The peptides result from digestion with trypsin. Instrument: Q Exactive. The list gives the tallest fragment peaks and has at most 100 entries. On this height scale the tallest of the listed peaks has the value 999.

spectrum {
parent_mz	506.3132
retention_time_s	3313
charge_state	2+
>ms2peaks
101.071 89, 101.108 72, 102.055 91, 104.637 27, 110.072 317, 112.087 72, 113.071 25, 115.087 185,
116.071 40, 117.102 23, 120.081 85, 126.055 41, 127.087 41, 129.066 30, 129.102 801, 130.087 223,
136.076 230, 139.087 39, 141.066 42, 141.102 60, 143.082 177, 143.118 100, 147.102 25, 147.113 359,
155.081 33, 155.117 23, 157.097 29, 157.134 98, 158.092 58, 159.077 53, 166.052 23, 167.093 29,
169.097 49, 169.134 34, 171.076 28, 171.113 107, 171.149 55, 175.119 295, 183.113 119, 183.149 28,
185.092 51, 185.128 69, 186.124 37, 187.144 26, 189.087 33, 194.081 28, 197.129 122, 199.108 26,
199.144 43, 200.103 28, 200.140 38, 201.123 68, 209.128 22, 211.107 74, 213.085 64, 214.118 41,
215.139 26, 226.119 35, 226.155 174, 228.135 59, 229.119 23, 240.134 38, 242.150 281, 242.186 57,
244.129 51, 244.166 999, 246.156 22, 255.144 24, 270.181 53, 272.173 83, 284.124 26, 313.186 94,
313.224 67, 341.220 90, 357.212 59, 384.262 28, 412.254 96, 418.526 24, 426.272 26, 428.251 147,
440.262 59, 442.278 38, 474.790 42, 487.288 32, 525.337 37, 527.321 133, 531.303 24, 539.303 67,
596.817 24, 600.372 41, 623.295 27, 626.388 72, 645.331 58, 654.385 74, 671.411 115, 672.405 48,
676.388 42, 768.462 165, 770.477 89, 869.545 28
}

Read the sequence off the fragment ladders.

The precursor ion at m/z 506.3132 carries charge 2+, so its neutral mass is 1010.612 Da.

y series from the C-terminal end, starting value H2O + H+ (19.018):
y1 147.113: +128.095 = K
y2 244.166: +97.053 = P
y4 487.288: +243.122 = a gap that may be D + K, or R + S (this step gives no order)
y5 600.372: +113.084 = L/I
y6 671.411: +71.039 = A
y7 770.477: +99.066 = V
y8 869.545: +99.068 = V
From the last y ion to the intact peptide (MH+): 142.07 = maybe A + A

From the N-terminus, the b series, with one proton (1.007) as its origin:
b2 143.082: +142.075 = maybe A + A
b3 242.150: +99.068 = V
b4 341.220: +99.070 = V
b5 412.254: +71.034 = A
b6 525.337: +113.083 = L/I
b8 768.462: +243.125 = a gap that may be D + K, or R + S (this step gives no order)
Gap from the last b ion to MH+ - H2O: 225.15 = a gap that may be K + P (this step gives no order)

Partial sequence: [142.075 Da]VVAL[243.125 Da]PK. L = Leu or Ile.

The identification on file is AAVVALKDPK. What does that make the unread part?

AA weighs 142.074, for the gap of 142.075.
KD weighs 243.122, for the gap of 243.125.
Its calculated mass is 1010.612 Da, and the precursor gives 1010.612.

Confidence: near certain
Fragment matches:
101.108	imm K
115.087	a2
129.102	y1-H2O
130.087	y1-NH3
143.082	b2
147.113	y1
226.155	y2-H2O
242.150	b3
244.166	y2
270.181	internal AVV
313.224	a4
341.220	b4
357.212	internal LKD
384.262	a5
412.254	b5
426.272	y8-H2O^2+
428.251	internal ALKD
487.288	y4
525.337	b6
600.372	y5
654.385	y6-NH3
671.411	y6
768.462	b8
770.477	y7
869.545	y8